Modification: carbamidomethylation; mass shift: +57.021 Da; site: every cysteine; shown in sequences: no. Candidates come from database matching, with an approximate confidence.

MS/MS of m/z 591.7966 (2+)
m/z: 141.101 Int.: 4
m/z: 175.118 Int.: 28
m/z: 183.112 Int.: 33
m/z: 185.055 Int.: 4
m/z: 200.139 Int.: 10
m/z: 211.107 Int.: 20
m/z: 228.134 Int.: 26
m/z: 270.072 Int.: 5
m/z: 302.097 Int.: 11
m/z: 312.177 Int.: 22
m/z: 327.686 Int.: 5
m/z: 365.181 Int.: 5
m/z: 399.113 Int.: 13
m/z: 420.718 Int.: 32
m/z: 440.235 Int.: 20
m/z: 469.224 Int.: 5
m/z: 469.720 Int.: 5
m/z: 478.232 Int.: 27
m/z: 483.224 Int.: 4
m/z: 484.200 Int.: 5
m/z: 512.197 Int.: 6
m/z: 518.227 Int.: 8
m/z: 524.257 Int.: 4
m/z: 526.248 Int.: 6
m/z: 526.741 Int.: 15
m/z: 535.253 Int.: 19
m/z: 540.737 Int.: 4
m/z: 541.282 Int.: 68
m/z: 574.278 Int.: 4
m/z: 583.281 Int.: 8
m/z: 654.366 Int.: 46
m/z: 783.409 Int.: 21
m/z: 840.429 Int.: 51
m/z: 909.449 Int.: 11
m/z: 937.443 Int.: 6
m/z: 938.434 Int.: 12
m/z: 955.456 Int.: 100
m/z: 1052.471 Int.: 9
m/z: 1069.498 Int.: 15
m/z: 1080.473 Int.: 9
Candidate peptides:
1. LNN[+0.9840]GEITQHR	99%
Mods: deamidation on N3; Theoretical neutral mass: 1181.5789 Da; Explained intensity: 85%; Bonds covered: 9 of 9; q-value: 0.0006; Protein match: C4b-binding protein alpha chain (C4BPA, P04003); Position in protein: 370-379; Neutral mass: 1181.579 Da; Order taken from the database: none
Identified fragments: 175.118 -> y1; 200.139 -> a2; 211.107 -> b2-NH3; 228.134 -> b2; 302.097 -> N[+0.9840]GE internal; 312.177 -> y2; 327.686 -> y5++; 420.718 -> y7++; 440.235 -> y3; 469.224 -> y8-H2O++; 469.720 -> y8-NH3++; 478.232 -> y8++; 512.197 -> b5-NH3; 524.257 -> y4-NH3; 526.248 -> y9-H2O++; 526.741 -> y9-NH3++; 535.253 -> y9++; 541.282 -> y4; 583.281 -> precursor-NH3++; 654.366 -> y5; 783.409 -> y6; 840.429 -> y7; 937.443 -> y8-H2O; 938.434 -> y8-NH3; 955.456 -> y8; 1052.471 -> y9-NH3; 1069.498 -> y9

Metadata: Derived from Homo sapiens. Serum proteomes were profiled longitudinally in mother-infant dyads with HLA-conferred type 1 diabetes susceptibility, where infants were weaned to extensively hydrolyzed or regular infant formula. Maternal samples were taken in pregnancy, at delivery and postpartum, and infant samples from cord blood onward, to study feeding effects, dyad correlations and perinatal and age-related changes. The sample was digested using trypsin. Peptides were fragmented with HCD and the spectra were recorded on Q Exactive HF.